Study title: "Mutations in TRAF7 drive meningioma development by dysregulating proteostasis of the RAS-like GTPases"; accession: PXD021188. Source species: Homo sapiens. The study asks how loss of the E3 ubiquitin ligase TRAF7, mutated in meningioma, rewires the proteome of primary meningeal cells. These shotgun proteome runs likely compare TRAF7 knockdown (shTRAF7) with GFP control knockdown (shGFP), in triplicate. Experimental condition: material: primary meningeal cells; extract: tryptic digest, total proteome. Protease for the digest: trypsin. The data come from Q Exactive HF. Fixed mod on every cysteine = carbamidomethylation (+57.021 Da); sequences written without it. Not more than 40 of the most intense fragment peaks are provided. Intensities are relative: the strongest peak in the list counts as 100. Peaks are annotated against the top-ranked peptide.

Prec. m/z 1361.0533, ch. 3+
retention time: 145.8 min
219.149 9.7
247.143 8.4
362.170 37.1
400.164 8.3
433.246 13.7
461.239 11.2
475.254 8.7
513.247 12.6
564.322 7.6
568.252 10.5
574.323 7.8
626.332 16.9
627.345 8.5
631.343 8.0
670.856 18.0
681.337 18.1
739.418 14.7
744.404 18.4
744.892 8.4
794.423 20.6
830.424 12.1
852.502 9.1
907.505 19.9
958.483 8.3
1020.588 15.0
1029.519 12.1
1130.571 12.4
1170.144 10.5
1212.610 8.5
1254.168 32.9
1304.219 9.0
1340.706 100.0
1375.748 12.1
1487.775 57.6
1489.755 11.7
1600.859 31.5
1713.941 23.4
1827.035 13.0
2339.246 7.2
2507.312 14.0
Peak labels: 564.322 [y4] | 830.424 [y6] | 958.483 [y7] | 1029.519 [y8] | 1130.571 [y9] | 1340.706 [y11] | 670.856 [y11^2] | 1487.775 [y12] | 1600.859 [y13] | 1713.941 [y14] | 1827.035 [y15] | 2339.246 [y20] | 1170.144 [y20^2] | 1254.168 [y22^2] | 1375.748 [y25^2] | 247.143 [b2] | 362.170 [b3] | 461.239 [b4] | 574.323 [b5] | 631.343 [b6] | 219.149 [a2] | 433.246 [a4] | 400.164 [int APAC] | 513.247 [int PACAL] | 568.252 [int PAPACA] | 626.332 [int PACALL]
Top candidate: FVDVLGLEEESLGSVPAPACALLLLFPLTAQHENFRK
Confidence: very strong, 99%
Modified residues: only the fixed ones | Share of listed intensity explained: 73% | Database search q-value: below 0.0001 | Protein: Ubiquitin carboxyl-terminal hydrolase isozyme L1 (UCHL1, P09936) | Taxon: Homo sapiens | Stretches of unproven order: F1-V2, L7-L12, G13-V15, P16-A17, P18-L22, P27-L28, H32-E33, N34-K37